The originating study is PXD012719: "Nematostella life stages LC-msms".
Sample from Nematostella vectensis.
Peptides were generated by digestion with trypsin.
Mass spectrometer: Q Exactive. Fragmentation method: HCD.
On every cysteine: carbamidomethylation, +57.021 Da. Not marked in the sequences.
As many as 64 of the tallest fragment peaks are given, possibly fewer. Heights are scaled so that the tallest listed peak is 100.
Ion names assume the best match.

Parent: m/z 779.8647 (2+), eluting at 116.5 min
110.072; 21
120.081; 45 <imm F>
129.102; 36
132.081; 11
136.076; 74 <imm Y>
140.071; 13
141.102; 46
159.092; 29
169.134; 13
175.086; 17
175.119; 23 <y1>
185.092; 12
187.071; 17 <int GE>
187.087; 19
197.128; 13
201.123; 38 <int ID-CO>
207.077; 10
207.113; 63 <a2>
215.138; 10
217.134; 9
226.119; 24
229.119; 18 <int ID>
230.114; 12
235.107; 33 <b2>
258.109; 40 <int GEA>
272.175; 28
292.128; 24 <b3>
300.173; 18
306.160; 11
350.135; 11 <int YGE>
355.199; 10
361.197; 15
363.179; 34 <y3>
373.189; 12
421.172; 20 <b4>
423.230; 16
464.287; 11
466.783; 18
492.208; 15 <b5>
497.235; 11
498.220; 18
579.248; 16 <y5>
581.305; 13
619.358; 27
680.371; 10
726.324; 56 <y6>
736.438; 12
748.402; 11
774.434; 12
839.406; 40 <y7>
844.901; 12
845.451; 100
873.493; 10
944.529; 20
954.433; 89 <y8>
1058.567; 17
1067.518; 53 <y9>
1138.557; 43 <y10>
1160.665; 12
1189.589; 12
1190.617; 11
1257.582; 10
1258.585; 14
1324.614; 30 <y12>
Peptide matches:
1. AYGEAIDIFTDMGR - 0.99
PTMs: none | Chemical formula: C68H103N17O23S | Error: +1.0 ppm | Matched intensity: 50% | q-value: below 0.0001 | Order not fixed by the main ion series: A1-Y2, T10-D11, M12-G13